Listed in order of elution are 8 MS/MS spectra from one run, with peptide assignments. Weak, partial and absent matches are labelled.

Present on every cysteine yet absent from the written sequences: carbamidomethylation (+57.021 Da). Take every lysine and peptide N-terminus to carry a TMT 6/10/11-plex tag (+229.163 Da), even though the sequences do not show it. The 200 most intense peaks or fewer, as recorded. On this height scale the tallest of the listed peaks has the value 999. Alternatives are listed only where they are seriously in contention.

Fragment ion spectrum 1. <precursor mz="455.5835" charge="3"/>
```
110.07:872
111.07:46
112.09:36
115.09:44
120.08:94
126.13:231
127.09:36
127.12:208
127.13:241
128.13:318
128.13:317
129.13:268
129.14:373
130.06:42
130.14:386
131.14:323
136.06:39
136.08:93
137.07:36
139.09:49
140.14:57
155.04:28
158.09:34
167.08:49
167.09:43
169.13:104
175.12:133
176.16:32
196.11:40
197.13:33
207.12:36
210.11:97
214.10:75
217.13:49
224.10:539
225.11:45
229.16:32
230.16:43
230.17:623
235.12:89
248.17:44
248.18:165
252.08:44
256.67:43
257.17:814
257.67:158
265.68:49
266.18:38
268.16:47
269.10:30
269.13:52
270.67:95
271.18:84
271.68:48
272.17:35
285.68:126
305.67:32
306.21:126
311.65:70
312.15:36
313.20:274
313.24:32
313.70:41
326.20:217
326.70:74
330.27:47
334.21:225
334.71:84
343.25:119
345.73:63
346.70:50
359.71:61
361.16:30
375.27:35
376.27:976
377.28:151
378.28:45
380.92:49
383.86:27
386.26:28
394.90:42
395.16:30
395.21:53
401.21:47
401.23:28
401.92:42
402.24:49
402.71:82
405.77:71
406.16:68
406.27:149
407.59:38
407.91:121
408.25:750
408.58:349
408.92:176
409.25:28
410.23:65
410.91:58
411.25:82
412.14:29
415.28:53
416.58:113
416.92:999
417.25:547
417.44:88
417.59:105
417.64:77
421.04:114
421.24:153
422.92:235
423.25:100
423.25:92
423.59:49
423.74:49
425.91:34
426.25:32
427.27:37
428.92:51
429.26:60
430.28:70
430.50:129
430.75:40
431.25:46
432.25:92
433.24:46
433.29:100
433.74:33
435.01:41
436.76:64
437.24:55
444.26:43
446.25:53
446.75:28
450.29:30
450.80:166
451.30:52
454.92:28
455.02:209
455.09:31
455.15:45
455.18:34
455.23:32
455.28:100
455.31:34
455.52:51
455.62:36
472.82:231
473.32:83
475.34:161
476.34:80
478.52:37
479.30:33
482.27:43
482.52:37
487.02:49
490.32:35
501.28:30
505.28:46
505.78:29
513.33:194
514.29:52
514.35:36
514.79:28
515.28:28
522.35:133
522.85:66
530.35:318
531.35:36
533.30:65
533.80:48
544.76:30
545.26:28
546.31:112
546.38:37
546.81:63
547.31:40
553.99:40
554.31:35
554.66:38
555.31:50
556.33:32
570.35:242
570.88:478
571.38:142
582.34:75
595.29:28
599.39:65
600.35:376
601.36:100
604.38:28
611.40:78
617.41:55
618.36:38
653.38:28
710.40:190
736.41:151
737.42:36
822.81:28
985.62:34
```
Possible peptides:
1) LSTS[Phospho]PGHK 50%
2) LST[Phospho]SPGHK 20%
3) other 30%
Peak labels (top candidate):
  376.27 y1
  513.33 y2
  257.17 y2^2
  570.35 y3
  285.68 y3^2
  334.21 y4^2
  343.25 b1
  430.28 b2
  600.35 b4-H3PO4
  446.25 b7-H3PO4^2
  422.92 p-H3PO4^3
  110.07 imm(H)
  230.17 intact tag
  126.13 reporter
  127.12 reporter
  127.13 reporter
  128.13 reporter
  128.13 reporter
  129.13 reporter
  129.14 reporter
  130.14 reporter
  131.14 reporter
  111.07 imm(H)+i
  257.67 y2^2+i
  334.71 y4^2+i
  377.28 y1+i
  378.28 y1+2i
  446.75 b7-H3PO4^2+i
  601.36 b4-H3PO4+i

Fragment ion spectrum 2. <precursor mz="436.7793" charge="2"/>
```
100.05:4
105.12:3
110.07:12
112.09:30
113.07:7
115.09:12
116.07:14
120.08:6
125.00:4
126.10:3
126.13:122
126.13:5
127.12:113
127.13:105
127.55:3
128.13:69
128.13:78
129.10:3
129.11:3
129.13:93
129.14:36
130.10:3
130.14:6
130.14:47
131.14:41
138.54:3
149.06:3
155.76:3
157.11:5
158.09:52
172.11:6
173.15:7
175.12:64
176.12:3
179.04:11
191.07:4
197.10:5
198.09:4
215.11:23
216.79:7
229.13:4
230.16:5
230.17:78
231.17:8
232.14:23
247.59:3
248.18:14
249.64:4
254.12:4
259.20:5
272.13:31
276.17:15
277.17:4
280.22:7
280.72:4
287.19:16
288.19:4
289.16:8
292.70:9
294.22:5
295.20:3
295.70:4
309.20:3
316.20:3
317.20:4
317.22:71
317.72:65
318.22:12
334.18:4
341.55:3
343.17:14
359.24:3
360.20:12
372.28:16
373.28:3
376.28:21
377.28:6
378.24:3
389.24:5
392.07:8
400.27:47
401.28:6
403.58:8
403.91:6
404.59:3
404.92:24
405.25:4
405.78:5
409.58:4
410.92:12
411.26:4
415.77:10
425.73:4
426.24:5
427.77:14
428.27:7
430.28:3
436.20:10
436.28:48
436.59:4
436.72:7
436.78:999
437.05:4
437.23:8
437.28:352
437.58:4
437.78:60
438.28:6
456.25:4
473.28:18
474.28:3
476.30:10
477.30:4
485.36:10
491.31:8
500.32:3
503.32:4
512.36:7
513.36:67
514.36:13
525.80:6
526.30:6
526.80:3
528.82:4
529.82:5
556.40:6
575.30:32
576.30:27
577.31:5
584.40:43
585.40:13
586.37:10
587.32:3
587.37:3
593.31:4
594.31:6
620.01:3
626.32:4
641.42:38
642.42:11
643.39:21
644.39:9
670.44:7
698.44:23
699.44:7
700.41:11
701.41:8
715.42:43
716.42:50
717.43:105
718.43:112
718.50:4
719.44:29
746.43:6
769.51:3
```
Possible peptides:
1) GLLAGGR 90%
Peak labels:
  175.12 y1
  232.14 y2
  289.16 y3
  360.20 y4
  473.28 y5
  586.37 y6
  287.19 b1
  400.27 b2
  513.36 b3
  584.40 b4
  641.42 b5
  698.44 b6
  157.11 y1-H2O
  158.09 y1-NH3
  215.11 y2-NH3
  272.13 y3-NH3
  343.17 y4-NH3
  456.25 y5-NH3
  259.20 a1
  372.28 a2
  485.36 a3
  556.40 a4
  670.44 a6
  427.77 p-H2O^2
  436.78 p^2
  112.09 imm(R-NH3)
  129.11 imm(R)
  230.17 intact tag
  126.13 reporter
  126.13 reporter
  127.12 reporter
  127.13 reporter
  128.13 reporter
  128.13 reporter
  129.13 reporter
  129.14 reporter
  130.14 reporter
  130.14 reporter
  131.14 reporter
  176.12 y1+i
  231.17 intact tag+i
  288.19 b1+i
  373.28 a2+i
  401.28 b2+i
  428.27 p-H2O^2+i
  437.28 p^2+i
  437.78 p^2+2i
  438.28 p^2+3i
  474.28 y5+i
  514.36 b3+i
  585.40 b4+i
  587.37 y6+i
  642.42 b5+i
  699.44 b6+i

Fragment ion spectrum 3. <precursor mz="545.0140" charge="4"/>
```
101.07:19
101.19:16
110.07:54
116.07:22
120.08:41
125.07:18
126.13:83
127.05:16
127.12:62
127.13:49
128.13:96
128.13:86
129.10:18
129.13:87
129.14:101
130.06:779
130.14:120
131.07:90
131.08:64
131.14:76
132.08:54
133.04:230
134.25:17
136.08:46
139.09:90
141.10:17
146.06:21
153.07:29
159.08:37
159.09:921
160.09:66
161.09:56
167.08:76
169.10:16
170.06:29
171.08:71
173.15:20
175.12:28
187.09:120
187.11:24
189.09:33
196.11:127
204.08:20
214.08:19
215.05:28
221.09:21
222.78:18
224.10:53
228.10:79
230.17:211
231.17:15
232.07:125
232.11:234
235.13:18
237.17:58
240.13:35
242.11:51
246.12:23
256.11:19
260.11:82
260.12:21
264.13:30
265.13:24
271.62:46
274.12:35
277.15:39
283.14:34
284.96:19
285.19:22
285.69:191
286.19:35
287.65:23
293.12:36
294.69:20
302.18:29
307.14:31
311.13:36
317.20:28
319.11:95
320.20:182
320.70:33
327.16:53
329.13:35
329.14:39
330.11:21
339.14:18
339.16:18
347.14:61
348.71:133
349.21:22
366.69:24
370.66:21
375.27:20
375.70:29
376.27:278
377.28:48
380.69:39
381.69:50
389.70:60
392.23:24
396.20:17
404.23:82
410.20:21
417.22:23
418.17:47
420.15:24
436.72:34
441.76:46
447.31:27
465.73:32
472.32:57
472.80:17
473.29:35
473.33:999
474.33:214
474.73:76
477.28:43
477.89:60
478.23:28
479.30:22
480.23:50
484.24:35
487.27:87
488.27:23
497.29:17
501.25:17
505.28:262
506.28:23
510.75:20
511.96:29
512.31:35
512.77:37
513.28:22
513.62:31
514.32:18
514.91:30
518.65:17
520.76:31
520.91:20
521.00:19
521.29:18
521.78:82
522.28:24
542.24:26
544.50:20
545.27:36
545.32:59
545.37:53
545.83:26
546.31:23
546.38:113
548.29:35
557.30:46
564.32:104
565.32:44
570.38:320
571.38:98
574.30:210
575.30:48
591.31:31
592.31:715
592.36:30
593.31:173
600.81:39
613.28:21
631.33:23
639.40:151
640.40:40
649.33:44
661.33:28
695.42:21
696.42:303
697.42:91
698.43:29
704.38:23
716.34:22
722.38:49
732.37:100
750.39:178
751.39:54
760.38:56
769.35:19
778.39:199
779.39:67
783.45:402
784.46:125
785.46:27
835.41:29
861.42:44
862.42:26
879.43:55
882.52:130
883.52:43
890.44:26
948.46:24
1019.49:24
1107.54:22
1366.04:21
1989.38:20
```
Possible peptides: unidentified

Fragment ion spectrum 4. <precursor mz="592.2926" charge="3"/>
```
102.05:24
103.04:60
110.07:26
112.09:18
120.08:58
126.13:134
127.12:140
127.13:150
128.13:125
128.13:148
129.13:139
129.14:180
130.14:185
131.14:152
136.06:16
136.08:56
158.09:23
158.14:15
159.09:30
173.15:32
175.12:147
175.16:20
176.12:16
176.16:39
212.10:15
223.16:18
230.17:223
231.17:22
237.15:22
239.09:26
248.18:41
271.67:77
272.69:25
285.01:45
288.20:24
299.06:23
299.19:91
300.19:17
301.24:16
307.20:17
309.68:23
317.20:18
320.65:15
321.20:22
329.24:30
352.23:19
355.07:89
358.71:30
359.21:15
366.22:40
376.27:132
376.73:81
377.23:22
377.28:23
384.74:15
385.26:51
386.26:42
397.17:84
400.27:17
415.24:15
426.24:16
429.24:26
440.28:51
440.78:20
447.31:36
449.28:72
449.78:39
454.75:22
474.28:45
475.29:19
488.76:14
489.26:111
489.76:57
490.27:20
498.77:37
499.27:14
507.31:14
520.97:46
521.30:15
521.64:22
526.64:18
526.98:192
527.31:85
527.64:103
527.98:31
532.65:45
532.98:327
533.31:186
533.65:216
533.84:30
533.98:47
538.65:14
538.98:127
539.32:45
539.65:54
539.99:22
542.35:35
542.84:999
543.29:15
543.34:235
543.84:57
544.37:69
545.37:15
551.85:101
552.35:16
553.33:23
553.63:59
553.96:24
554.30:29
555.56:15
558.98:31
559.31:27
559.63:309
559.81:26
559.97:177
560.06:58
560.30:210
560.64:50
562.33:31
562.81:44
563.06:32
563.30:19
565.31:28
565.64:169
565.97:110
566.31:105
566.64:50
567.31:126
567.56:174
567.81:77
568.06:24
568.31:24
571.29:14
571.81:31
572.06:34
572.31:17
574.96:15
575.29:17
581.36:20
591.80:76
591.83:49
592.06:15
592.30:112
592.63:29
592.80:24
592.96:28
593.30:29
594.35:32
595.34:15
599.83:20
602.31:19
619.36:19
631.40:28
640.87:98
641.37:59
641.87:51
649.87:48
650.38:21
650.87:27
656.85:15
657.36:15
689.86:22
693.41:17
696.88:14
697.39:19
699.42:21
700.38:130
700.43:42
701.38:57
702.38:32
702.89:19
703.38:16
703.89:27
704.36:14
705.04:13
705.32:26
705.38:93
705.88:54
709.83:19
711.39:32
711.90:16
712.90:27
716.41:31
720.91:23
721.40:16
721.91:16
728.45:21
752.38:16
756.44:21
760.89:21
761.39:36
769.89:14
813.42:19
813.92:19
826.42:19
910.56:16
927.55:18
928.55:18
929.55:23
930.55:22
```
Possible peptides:
1) S[Phospho]PKGS[Phospho]PEWLR 80%
2) other 20%
Peak labels:
  175.12 y1
  288.20 y2
  474.28 y3
  700.38 y5
  689.86 y9^2
  397.17 b1
  426.24 b3^2
  454.75 b4^2
  158.09 y1-NH3
  826.42 y7-H3PO4
  640.87 y9-H3PO4^2
  489.26 b5-H3PO4^2
  602.31 b7-H3PO4^2
  559.63 p-H3PO4^3
  592.30 p^3
  102.05 imm(E)
  112.09 imm(R-NH3)
  159.09 imm(W)
  230.17 intact tag
  126.13 reporter
  127.12 reporter
  127.13 reporter
  128.13 reporter
  128.13 reporter
  129.13 reporter
  129.14 reporter
  130.14 reporter
  131.14 reporter
  176.12 y1+i
  231.17 intact tag+i
  475.29 y3+i
  489.76 b5-H3PO4^2+i
  490.27 b5-H3PO4^2+2i
  559.97 p-H3PO4^3+i
  560.30 p-H3PO4^3+2i
  560.64 p-H3PO4^3+3i
  592.63 p^3+i
  592.96 p^3+2i
  641.37 y9-H3PO4^2+i
  641.87 y9-H3PO4^2+2i
  701.38 y5+i
  702.38 y5+2i
  703.38 y5+3i

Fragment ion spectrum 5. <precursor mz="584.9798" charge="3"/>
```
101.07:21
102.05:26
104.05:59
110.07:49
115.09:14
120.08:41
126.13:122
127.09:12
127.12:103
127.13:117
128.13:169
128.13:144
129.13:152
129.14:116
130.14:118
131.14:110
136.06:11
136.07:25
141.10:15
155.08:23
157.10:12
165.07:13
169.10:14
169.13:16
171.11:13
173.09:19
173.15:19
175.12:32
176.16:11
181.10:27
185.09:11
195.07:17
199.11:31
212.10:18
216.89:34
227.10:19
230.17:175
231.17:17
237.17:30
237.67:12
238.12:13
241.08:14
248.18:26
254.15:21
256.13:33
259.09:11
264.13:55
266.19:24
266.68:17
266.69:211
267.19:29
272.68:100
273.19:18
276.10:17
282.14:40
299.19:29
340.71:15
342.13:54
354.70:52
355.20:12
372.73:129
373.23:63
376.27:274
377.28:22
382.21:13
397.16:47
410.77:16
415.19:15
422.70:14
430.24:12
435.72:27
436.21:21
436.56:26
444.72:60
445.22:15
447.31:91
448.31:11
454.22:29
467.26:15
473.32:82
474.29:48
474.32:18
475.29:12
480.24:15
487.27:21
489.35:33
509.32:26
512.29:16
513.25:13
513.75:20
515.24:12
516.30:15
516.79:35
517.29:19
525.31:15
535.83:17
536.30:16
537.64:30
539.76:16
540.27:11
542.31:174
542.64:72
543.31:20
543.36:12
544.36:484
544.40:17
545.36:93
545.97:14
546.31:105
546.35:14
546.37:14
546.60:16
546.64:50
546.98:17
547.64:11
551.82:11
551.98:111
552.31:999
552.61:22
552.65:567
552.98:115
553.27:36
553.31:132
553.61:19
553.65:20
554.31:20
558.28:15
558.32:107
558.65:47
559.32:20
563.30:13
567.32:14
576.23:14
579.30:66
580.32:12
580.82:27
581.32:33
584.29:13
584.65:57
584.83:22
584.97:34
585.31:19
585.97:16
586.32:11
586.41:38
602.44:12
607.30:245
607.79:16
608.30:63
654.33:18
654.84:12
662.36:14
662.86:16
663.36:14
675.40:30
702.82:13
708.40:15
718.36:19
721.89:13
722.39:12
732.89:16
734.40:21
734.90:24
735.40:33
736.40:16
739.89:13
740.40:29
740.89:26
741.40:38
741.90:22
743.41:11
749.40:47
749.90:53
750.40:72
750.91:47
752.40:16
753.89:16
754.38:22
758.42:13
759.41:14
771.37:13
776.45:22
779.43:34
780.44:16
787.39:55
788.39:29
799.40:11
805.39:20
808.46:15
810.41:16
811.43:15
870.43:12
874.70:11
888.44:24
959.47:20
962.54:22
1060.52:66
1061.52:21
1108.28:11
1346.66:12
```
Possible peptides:
1) S[Phospho]PLPTTATMPAK 90%
Peak labels:
  376.27 y1
  447.31 y2
  544.36 y3
  272.68 y3^2
  675.40 y4
  776.45 y5
  397.16 b1
  607.30 b3
  805.39 b5
  759.41 y5-NH3
  509.32 b3-H3PO4
  787.39 b5-H2O
  808.46 b6-H3PO4
  888.44 b6-H2O
  959.47 b7-H2O
  1060.52 b8-H2O
  579.30 p-NH3^3
  104.05 imm(M)
  230.17 intact tag
  126.13 reporter
  127.12 reporter
  127.13 reporter
  128.13 reporter
  128.13 reporter
  129.13 reporter
  129.14 reporter
  130.14 reporter
  131.14 reporter
  231.17 intact tag+i
  273.19 y3^2+i
  377.28 y1+i
  448.31 y2+i
  545.36 y3+i
  608.30 b3+i
  788.39 b5-H2O+i
  1061.52 b8-H2O+i

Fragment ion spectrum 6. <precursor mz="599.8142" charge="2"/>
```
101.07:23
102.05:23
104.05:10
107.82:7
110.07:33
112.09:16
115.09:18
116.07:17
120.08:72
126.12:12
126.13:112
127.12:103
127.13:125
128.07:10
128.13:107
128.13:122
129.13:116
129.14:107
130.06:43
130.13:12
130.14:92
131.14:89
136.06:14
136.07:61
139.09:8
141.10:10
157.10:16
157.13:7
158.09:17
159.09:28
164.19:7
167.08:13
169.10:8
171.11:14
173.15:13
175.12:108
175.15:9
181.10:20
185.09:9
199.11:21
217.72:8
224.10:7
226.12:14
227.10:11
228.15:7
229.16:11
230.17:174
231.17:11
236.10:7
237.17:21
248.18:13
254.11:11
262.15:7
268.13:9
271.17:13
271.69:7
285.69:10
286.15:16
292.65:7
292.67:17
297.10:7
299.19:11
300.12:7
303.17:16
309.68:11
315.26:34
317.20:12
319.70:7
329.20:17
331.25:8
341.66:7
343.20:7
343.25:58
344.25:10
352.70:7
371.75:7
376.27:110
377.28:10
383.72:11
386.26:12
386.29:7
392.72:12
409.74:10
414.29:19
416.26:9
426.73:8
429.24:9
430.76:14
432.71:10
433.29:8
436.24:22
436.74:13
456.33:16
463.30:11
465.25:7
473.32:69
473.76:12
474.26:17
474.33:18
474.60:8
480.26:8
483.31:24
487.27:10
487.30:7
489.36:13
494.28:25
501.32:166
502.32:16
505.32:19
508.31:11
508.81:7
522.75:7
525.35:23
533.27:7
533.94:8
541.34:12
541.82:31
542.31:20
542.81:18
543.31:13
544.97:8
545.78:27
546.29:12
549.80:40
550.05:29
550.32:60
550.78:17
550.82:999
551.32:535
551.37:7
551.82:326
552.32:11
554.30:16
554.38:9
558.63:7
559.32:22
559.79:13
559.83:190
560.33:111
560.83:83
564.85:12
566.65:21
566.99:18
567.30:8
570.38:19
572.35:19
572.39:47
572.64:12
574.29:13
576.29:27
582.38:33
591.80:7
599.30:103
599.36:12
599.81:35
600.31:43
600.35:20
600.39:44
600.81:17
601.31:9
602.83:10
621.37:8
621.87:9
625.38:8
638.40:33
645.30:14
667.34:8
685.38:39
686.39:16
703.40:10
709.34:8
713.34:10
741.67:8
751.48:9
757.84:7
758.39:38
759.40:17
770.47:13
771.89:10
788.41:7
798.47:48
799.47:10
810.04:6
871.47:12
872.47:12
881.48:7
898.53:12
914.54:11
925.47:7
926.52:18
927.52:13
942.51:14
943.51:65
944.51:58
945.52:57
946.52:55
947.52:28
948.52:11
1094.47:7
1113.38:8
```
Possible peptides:
1) ILS[Phospho]CLQR 90%
Peak labels:
  175.12 y1
  303.17 y2
  416.26 y3
  576.29 y4
  343.25 b1
  456.33 b2
  158.09 y1-NH3
  286.15 y2-NH3
  645.30 y5-H3PO4
  758.39 y6-H3PO4
  525.35 b3-H3PO4
  685.38 b4-H3PO4
  798.47 b5-H3PO4
  926.52 b6-H3PO4
  315.26 a1
  550.82 p-H3PO4^2
  599.81 p^2
  101.07 imm(Q)
  112.09 imm(R-NH3)
  230.17 intact tag
  126.12 reporter
  126.13 reporter
  127.12 reporter
  127.13 reporter
  128.13 reporter
  128.13 reporter
  129.13 reporter
  129.14 reporter
  130.13 reporter
  130.14 reporter
  131.14 reporter
  231.17 intact tag+i
  344.25 b1+i
  551.32 p-H3PO4^2+i
  551.82 p-H3PO4^2+2i
  552.32 p-H3PO4^2+3i
  600.31 p^2+i
  600.81 p^2+2i
  601.31 p^2+3i
  686.39 b4-H3PO4+i
  759.40 y6-H3PO4+i
  799.47 b5-H3PO4+i
  927.52 b6-H3PO4+i

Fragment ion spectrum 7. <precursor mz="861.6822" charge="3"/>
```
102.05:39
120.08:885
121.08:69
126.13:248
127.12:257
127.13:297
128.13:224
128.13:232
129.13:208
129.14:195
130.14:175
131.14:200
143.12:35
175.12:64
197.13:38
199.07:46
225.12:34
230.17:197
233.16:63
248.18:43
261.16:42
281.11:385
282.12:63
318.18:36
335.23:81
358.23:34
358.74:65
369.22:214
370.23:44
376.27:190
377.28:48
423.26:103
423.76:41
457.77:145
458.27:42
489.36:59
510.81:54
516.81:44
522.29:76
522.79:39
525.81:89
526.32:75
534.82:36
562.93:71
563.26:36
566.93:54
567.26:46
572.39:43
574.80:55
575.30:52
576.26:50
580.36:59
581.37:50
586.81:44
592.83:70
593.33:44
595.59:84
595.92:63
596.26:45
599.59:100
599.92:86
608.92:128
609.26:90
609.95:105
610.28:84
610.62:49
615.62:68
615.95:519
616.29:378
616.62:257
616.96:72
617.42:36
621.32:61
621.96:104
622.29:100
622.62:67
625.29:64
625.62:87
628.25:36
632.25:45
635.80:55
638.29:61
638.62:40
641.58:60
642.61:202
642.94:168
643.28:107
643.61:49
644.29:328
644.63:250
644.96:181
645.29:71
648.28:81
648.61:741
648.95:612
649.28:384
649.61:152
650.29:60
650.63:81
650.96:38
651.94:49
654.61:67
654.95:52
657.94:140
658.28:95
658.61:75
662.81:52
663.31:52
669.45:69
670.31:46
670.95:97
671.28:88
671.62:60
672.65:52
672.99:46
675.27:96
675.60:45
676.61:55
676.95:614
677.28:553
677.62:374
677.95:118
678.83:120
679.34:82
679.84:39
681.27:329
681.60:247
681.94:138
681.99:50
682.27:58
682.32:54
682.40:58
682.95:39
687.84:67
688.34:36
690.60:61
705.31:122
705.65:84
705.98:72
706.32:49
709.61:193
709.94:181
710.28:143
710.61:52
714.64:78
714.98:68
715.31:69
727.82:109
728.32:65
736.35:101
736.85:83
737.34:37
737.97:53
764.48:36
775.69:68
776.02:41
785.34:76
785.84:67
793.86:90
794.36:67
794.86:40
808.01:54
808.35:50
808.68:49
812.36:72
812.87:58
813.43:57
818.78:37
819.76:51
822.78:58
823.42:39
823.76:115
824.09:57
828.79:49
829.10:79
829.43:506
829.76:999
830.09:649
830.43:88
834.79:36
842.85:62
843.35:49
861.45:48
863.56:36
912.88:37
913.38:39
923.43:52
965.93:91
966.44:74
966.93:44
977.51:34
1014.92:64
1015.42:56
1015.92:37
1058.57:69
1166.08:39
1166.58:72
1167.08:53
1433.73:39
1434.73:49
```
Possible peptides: unknown

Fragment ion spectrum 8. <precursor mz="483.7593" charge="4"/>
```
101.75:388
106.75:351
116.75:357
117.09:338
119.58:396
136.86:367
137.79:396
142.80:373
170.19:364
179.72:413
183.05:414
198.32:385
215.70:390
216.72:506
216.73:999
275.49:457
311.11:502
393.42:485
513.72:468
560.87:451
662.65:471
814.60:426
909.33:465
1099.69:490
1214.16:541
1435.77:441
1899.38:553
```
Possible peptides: no reliable match

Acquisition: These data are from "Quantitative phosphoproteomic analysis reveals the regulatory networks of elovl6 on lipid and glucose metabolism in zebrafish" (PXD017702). Taxonomy: Danio rerio. Conditions of this sample: material: liver; extract: IMAC phosphopeptide enrichment; tmt mix: wild type and elovl6 knockout livers. The digesting enzyme was trypsin. These are HCD spectra acquired on Q Exactive Plus.